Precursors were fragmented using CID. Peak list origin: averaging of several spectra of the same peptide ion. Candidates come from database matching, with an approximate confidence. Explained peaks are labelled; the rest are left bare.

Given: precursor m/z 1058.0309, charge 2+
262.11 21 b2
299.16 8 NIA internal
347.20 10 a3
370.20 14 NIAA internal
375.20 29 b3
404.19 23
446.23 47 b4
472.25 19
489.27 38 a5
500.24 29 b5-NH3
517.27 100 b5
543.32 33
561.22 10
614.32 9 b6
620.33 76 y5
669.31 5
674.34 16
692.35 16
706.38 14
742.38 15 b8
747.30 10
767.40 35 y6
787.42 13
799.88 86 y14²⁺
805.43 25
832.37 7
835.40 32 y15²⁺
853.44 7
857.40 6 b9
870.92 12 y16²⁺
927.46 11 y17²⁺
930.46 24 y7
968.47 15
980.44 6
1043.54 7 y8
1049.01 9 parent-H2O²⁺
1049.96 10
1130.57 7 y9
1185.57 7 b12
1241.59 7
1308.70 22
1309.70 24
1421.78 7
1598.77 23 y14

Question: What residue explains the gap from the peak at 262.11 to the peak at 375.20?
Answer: The gap comes to 113.09. The residue that fits is leucine or isoleucine (L/I), residue mass 113.08.

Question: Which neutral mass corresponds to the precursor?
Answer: The expression (m/z − 1.00728) × 2 evaluates to 2114.047 Da.

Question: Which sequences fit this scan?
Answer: FNIAAPGADQSIYFPFTQK
Probability correct: 0.99